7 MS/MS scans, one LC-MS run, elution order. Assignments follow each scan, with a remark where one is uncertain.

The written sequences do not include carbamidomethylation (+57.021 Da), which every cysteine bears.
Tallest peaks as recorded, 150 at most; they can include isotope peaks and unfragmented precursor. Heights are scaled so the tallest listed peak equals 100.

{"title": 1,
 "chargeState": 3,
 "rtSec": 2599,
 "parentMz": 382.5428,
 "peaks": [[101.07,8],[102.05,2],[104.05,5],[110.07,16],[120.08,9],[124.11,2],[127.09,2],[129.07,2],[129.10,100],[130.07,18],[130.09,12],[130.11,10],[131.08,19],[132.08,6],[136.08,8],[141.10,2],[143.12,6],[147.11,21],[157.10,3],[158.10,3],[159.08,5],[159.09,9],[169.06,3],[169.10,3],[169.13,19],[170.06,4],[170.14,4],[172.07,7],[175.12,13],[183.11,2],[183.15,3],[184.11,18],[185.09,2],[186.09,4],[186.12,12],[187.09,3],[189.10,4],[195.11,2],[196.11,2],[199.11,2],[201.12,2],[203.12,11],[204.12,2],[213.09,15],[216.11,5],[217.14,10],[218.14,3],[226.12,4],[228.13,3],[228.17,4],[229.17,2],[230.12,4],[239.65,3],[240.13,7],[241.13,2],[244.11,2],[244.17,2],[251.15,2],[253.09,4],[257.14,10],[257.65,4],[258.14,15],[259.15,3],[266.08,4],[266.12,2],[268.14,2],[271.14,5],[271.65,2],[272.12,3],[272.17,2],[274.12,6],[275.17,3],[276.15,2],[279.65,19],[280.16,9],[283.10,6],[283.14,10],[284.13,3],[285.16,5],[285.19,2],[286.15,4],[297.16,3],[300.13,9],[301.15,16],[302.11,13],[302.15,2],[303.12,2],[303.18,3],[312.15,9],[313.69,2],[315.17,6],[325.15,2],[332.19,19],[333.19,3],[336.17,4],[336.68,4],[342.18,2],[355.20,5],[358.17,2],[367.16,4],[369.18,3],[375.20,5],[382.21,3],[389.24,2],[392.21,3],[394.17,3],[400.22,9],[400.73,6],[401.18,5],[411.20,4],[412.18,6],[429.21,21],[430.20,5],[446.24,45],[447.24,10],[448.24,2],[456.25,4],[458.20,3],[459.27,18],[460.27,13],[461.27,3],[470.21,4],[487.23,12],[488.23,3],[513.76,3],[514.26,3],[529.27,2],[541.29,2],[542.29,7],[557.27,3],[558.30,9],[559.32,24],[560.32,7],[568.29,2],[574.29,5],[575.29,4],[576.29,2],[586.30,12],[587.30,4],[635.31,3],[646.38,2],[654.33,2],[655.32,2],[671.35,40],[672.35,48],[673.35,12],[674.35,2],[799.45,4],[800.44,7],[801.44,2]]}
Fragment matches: imm(Q) = 101.07 | y1-H2O+ = 129.10 | y1-NH3+ = 130.09 | y1-H2O+ 13C = 130.11 | y1+ = 147.11 | imm(W) = 159.09 | b2-NH3+ = 169.10 | b2+ = 186.12 | y2-NH3+ = 258.14 | y2-NH3+ 13C = 259.15 | y2+ = 275.17 | b3-H2O+ = 283.14 | b3-NH3+ = 284.13 | internal ING = 285.16 | internal NGQ = 300.13 | b3+ = 301.15 | y3-NH3+ = 315.17 | y3+ = 332.19 | y3+ 13C = 333.19 | precursor+++ = 382.21 | y4-NH3+ = 429.21 | internal KDW = 430.20 | y4+ = 446.24 | y4+ 13C = 447.24 | y4+ 13C2 = 448.24 | b4-NH3+ = 470.21 | b4+ = 487.23 | b4+ 13C = 488.23 | internal DWVI = 514.26 | internal KDWV = 529.27 | y5-NH3+ = 542.29 | a5+ = 558.30 | y5+ = 559.32 | y5+ 13C = 560.32 | b5-H2O+ = 568.29 | b5+ = 586.30 | b5+ 13C = 587.30
Assignment: GKDWVINGQK as its M+1 isotope
ID confidence: 0.99
Runners-up: none
Modified residues: none
Neutral mass: 1144.607 Da (M+1 peak)

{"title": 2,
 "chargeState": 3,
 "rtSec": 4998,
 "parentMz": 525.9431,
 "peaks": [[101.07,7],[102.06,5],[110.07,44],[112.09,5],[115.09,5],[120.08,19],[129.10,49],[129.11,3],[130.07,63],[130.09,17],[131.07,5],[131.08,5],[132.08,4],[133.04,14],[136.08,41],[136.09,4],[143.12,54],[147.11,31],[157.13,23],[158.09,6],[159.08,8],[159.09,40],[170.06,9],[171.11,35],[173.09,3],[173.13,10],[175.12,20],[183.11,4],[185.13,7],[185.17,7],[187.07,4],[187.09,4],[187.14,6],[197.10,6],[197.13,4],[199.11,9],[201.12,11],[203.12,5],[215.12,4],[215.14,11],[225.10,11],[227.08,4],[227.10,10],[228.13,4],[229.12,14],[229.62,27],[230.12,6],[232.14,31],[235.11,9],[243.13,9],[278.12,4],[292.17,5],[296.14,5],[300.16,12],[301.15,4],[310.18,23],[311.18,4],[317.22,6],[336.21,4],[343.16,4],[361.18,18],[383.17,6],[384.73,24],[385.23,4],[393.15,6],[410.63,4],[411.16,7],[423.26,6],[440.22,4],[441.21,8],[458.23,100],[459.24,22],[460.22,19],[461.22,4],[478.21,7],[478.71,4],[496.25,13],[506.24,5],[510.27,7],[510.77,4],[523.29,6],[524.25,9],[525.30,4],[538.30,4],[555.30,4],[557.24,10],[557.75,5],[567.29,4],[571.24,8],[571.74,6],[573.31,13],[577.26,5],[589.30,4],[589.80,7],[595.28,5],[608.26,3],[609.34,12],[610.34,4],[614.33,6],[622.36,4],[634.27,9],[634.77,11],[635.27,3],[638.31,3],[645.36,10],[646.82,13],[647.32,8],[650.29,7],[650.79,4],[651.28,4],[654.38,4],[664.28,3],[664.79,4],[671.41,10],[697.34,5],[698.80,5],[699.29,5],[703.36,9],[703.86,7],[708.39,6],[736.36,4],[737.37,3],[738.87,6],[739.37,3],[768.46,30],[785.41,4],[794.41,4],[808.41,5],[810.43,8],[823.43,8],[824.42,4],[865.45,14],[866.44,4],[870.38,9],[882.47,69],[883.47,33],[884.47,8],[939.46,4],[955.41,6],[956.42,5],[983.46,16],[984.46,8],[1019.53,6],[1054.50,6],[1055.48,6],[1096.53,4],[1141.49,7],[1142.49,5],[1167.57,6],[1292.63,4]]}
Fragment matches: imm(Q) = 101.07 | imm(H) = 110.07 | imm(F) = 120.08 | y1-H2O+ = 129.10 | y1-NH3+ = 130.09 | imm(Y) = 136.08 | a2+ = 143.12 | y1+ = 147.11 | b2+ = 171.11 | internal ASH-H2O = 278.12 | y2-H2O+ = 292.17 | internal ASH = 296.14 | internal AID = 300.16 | y2+ = 310.18 | y2+ 13C = 311.18 | internal DASH = 411.16 | y3+ = 423.26 | internal PSFQ = 460.22 | internal PSFQ 13C = 461.22 | y8++ = 510.27 | y8++ 13C = 510.77 | internal PSFQL = 573.31 | y10++ = 589.30 | y11-NH3++ = 638.31 | y11++ = 646.82 | y11++ 13C = 647.32 | y12++ = 703.36 | internal PSFQLY = 736.36 | internal PSFQLY 13C = 737.37 | y13++ = 738.87 | y6+ = 785.41 | y7-NH3+ = 865.45 | y7+ = 882.47 | y7+ 13C = 883.47 | y7+ 13C2 = 884.47 | y8+ = 1019.53 | y11+ = 1292.63
Assignment: VAIDASHPSFQLYK
ID confidence: 0.99
Runners-up: none
Modified residues: none
Neutral mass: 1574.807 Da
Cleavage: one end was not made by the enzyme

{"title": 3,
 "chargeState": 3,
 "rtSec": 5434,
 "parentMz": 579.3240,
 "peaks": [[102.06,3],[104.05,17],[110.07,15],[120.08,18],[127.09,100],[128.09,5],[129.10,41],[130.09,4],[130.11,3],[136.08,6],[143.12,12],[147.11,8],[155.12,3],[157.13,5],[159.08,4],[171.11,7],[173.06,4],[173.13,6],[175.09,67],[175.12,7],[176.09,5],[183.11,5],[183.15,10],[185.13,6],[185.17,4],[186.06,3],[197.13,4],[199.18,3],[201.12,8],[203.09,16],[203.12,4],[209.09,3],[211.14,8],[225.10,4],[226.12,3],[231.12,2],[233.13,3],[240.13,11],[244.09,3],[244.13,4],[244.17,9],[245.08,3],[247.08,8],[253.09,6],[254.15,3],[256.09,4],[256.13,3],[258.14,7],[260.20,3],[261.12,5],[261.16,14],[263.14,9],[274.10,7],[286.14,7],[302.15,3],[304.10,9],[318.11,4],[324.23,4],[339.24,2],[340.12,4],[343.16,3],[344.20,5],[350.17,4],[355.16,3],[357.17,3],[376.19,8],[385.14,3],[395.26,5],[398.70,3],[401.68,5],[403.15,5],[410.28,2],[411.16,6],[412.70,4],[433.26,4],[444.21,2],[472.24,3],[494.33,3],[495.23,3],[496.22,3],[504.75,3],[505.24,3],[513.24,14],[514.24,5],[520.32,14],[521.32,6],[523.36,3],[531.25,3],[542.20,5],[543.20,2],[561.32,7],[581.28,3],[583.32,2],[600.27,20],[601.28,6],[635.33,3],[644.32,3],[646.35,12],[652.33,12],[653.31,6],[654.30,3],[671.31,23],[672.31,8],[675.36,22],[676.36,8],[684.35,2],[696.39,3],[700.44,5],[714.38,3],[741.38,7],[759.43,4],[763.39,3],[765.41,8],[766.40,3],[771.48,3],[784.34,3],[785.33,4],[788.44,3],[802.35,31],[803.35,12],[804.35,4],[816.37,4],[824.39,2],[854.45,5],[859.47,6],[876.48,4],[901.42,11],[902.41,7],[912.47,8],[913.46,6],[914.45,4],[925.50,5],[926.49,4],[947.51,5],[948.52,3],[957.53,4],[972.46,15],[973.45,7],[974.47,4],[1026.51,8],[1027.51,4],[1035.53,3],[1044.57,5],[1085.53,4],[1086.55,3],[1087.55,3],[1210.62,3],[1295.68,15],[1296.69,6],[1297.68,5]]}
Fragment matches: y1-H2O+ = 129.10 | y1-NH3+ = 130.09 | y1-H2O+ 13C = 130.11 | imm(Y) = 136.08 | y1+ = 147.11 | y2+ = 260.20 | b2-H2O+ = 302.15 | b3+ = 433.26 | y4+ = 520.32 | y4+ 13C = 521.32 | b4+ = 561.32 | y5+ = 635.33 | b5+ = 675.36 | b5+ 13C = 676.36 | y6+ = 763.39 | b6+ = 788.44 | b7+ = 859.47 | y7+ = 876.48 | y8+ = 947.51 | y8+ 13C = 948.52 | b11-NH3+ = 1295.68 | b11-NH3+ 13C = 1296.69 | b11-NH3+ 13C2 = 1297.68
Assignment: RYLQNIAIQDPYLK as its M+1 isotope
ID confidence: 0.90
Runners-up: none
Modified residues: none
Neutral mass: 1734.950 Da (M+1 peak)

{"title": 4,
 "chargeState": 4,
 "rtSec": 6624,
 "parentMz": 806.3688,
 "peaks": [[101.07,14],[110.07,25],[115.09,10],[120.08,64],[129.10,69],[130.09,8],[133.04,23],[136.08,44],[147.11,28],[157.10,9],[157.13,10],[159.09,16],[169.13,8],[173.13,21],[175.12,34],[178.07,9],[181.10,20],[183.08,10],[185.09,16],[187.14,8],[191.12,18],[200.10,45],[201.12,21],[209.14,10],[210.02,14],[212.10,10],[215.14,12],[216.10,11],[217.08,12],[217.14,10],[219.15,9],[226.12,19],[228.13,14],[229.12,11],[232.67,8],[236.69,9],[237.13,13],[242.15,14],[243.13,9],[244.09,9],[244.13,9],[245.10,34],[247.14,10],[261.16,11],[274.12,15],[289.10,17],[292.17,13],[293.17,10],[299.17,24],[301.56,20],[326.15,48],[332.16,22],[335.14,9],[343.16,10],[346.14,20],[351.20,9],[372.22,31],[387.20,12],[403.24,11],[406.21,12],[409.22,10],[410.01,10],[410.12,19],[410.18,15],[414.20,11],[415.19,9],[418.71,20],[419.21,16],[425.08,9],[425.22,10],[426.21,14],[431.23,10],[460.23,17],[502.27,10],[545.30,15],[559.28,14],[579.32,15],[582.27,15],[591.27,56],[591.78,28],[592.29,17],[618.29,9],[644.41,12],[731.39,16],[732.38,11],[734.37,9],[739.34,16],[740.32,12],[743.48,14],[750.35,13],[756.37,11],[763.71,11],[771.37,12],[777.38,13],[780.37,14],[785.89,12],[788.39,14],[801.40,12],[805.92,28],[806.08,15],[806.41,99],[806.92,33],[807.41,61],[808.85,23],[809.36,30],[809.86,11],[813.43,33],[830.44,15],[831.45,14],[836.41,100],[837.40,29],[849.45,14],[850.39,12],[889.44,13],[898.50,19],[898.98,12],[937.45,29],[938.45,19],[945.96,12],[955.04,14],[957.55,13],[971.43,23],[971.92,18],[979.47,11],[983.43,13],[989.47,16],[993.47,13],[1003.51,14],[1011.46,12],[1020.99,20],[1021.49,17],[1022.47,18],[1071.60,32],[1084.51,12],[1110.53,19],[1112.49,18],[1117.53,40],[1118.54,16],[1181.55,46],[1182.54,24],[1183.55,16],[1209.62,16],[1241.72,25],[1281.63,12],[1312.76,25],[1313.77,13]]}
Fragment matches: imm(H) = 110.07 | imm(F) = 120.08 | imm(C(cam)) = 133.04 | imm(Y) = 136.08 | y1+ = 175.12 | internal PGG = 212.10 | internal GSV-H2O = 226.12 | internal GSV = 244.13 | b5++ = 332.16 | internal PM(+15.99)T = 346.14 | y3+ = 409.22 | y7++ = 418.71 | y7++ 13C = 419.21 | y8-H2O++ = 460.23 | y10-CH4SO++ = 559.28 | y5+ = 579.32 | y10-H2O++ = 582.27 | y10++ = 591.27 | y10++ 13C = 591.78 | y6+ = 739.34 | y7+ = 836.41 | y8+ = 937.45 | y8+ 13C = 938.45 | b17++ = 971.43 | y9+ = 1084.51 | y10+ = 1181.55 | y10+ 13C = 1182.54 | y10+ 13C2 = 1183.55
Assignment: YRN(+0.98)DIDSFLHSYMPGGSVPM(+15.99)TPCGLSFR as its M+1 isotope
ID confidence: 0.80
Runners-up: YRNDIDSFLHSYMPGGSVPM(+15.99)TPCGLSFR as its M+2 isotope [0.10]
Either deamidation, or the instrument picked a heavier isotope.
Neutral mass: 3221.446 Da (M+1 peak)

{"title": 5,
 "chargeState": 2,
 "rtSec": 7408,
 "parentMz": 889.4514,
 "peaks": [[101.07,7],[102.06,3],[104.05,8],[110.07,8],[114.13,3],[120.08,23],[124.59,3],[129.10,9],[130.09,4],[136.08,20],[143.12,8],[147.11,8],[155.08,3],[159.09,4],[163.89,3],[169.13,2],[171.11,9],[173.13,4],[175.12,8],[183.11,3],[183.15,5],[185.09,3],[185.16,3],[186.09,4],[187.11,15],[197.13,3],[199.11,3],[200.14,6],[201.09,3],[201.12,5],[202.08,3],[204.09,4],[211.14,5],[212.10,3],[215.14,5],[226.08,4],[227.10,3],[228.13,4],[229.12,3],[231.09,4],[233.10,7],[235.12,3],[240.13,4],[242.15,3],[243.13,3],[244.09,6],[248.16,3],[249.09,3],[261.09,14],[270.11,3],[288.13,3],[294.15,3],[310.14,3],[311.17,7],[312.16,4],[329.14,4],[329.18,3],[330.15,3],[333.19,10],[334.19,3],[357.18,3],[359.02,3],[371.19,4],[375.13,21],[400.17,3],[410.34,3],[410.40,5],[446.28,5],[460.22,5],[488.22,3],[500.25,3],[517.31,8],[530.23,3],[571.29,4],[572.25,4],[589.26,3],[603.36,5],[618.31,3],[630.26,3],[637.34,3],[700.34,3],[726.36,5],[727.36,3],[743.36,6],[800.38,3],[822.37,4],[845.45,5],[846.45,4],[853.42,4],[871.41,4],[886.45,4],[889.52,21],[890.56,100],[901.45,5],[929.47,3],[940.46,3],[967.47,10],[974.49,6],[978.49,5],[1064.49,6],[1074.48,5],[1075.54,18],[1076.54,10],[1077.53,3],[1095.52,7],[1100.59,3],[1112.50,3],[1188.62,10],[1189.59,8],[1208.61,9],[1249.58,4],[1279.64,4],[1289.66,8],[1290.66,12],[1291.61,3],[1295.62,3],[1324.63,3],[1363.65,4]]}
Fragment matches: imm(Q) = 101.07 | imm(E) = 102.06 | imm(M) = 104.05 | y1-H2O+ = 129.10 | y1-NH3+ = 130.09 | y1+ = 147.11 | imm(W) = 159.09 | a2+ = 233.10 | b2+ = 261.09 | internal NIT-H2O = 311.17 | internal EAQ = 329.14 | internal NIT = 329.18 | y2+ = 333.19 | internal ENI = 357.18 | b3+ = 375.13 | y3+ = 446.28 | a4+ = 460.22 | b4+ = 488.22 | internal EALW = 500.25 | y4+ = 517.31 | b5+ = 589.26 | y7+ = 845.45 | y8+ = 974.49 | y9+ = 1075.54 | y9+ 13C = 1076.54 | y10+ = 1188.62 | y11+ = 1289.66 | y11+ 13C = 1290.66
Assignment: MENITLTEAQEALWK as its M+1 isotope
ID confidence: 0.99
Runners-up: none
Modified residues: none
Neutral mass: 1776.888 Da (M+1 peak)

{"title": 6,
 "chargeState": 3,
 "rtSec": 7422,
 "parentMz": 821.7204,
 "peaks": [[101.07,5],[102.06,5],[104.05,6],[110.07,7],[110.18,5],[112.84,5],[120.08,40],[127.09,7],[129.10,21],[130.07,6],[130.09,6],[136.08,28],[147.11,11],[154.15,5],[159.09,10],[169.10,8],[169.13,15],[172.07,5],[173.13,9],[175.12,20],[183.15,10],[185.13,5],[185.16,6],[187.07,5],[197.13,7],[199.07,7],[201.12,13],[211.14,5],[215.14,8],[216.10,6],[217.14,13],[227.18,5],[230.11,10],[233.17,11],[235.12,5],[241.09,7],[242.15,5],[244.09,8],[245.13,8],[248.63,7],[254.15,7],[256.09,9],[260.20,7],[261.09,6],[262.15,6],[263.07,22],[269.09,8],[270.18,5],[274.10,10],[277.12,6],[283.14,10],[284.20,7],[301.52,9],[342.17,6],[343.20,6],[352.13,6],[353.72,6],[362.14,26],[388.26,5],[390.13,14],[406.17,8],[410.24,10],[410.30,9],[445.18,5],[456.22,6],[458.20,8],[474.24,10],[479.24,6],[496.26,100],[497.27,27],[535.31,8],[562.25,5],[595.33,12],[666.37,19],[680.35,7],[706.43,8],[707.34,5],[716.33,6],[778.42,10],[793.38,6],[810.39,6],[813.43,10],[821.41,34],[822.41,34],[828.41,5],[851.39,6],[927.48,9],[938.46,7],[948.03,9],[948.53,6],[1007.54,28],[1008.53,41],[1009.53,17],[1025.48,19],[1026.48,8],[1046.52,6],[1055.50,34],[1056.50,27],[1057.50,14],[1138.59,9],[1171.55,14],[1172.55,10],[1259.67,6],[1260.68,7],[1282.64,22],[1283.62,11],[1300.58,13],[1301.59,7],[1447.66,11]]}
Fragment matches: imm(E) = 102.06 | imm(H) = 110.07 | imm(F) = 120.08 | b2+ = 172.07 | y1+ = 175.12 | internal GGE = 244.09 | y4++ = 248.63 | internal GES-H2O = 256.09 | y2+ = 262.15 | b4-NH3+ = 269.09 | internal GES = 274.10 | y4-NH3+ = 479.24 | y4+ = 496.26 | y4+ 13C = 497.27 | y5+ = 595.33 | y6+ = 666.37 | y7+ = 813.43 | y8+ = 927.48 | y10+ = 1171.55 | y10+ 13C = 1172.55 | y11+ = 1300.58 | y11+ 13C = 1301.59 | y12+ = 1447.66
Assignment: GNGGESIFGPVFEDENFAVPHSR as its M+1 isotope
ID confidence: 0.95
Runners-up: none
Modified residues: none
Neutral mass: 2462.139 Da (M+1 peak)

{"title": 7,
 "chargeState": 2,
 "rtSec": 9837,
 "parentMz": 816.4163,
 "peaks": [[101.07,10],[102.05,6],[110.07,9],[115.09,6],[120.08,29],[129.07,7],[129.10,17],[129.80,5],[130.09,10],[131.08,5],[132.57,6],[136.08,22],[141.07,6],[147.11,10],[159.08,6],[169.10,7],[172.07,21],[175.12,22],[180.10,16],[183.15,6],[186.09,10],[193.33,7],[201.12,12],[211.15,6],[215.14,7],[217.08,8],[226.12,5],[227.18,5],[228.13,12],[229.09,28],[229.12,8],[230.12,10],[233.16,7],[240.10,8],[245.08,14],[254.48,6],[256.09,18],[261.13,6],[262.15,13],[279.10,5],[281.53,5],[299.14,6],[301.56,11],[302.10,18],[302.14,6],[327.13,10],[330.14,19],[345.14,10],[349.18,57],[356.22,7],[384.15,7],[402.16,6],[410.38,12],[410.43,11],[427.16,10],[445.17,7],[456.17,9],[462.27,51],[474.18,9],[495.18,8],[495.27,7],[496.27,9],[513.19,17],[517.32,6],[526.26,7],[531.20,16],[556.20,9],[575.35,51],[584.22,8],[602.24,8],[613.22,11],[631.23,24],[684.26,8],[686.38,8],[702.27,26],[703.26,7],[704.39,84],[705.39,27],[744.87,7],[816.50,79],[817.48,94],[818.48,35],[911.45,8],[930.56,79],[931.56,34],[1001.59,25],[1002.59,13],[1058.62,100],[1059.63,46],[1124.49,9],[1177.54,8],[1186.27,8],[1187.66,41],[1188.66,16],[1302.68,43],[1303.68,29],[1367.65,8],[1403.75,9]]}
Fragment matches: internal AG-CO = 101.07 | imm(E) = 102.05 | internal AG = 129.07 | internal GT-CO = 131.08 | internal GT-H2O = 141.07 | internal GT = 159.08 | b2+ = 172.07 | y1+ = 175.12 | internal LS = 201.12 | internal TD = 217.08 | internal LI = 227.18 | b3+ = 229.09 | internal AGT = 230.12 | internal DE = 245.08 | y2+ = 262.15 | internal DEG = 302.10 | a4+ = 302.14 | b4+ = 330.14 | internal AGTD = 345.14 | y3+ = 349.18 | internal LIE = 356.22 | b5-H2O+ = 427.16 | b5+ = 445.17 | y4+ = 462.27 | b6-H2O+ = 556.20 | y5+ = 575.35 | b7-H2O+ = 613.22 | b7+ = 631.23 | b8-H2O+ = 684.26 | y6-H2O+ = 686.38 | b8+ = 702.27 | y6+ = 704.39 | y6+ 13C = 705.39 | y8+ = 930.56 | y8+ 13C = 931.56 | y9+ = 1001.59 | y9+ 13C = 1002.59 | y10+ = 1058.62 | y10+ 13C = 1059.63 | y11+ = 1187.66 | y11+ 13C = 1188.66 | y12+ = 1302.68 | y12+ 13C = 1303.68 | y13+ = 1403.75
Assignment: (+43.01)-GAGTDEGALIEILSSR
ID confidence: 0.85
Runners-up: none
Modified residues: carbamylation on the N-terminus
Neutral mass: 1630.818 Da

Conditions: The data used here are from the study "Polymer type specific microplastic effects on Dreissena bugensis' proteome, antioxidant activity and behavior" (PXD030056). The biological source of the sample is Dreissena rostriformis bugensis. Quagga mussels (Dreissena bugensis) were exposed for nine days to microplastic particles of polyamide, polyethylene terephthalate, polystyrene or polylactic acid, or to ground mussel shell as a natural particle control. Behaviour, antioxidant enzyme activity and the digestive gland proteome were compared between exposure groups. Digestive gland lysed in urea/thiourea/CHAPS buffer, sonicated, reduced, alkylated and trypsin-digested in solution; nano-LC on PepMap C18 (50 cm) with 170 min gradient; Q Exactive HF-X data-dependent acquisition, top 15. Recorded for this sample: material: digestive gland. The peptides come from proteins digested with trypsin. Instrument for these spectra: Q Exactive HF-X.